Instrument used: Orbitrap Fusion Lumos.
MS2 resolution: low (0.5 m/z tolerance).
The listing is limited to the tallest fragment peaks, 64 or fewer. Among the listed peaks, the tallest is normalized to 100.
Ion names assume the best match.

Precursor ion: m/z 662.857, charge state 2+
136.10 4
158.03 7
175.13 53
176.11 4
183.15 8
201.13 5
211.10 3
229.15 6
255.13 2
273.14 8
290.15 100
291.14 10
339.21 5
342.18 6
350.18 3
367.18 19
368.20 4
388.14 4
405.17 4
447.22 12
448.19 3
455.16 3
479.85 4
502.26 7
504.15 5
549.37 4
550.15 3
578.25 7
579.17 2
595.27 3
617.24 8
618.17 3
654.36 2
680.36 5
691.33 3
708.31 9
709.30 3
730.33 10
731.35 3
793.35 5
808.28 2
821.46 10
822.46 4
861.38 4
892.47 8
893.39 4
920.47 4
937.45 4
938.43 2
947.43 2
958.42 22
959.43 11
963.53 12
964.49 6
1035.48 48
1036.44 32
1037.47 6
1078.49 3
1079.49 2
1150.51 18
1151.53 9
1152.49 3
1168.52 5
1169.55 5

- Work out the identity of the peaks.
  y1 +R (175.13) | y2 +D (290.15) | y3 +D (405.17) | y4 +V (504.15) | y5 +L (617.24) | y6 +L (730.33) | y7 +M (861.38) | y8 +P (958.42) | y8++ (479.85) | b2 +[Ammonia-loss]-QV (211.10) | b3 +R (367.18) | b5 +PM (595.27) | b6 +L (708.31) | b7 +L (821.46) | b8 +V (920.47) | b9 +D (1035.48) | b10 +D (1150.51) | y1-NH3 (158.03) | y2-NH3 (273.14) | y3-NH3 (388.14) | b3-NH3 (350.18) | b4-NH3 (447.22) | b5-NH3 (578.25) | b6-NH3 (691.33) | a2 (183.15) | a3 (339.21) | a6 (680.36) | a7 (793.35) | a8 (892.47) | b3 13C (368.20) | b4-NH3 13C (448.19) | b5-NH3 13C (579.17) | y5 13C (618.17) | b6 13C (709.30) | y6 13C (731.35) | b7 13C (822.46) | y8 13C (959.43) | b9 13C (1036.44) | b10 13C (1151.53)

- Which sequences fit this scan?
  [Ammonia-loss]-QVRPMLLVDDR
Confidence: 0.99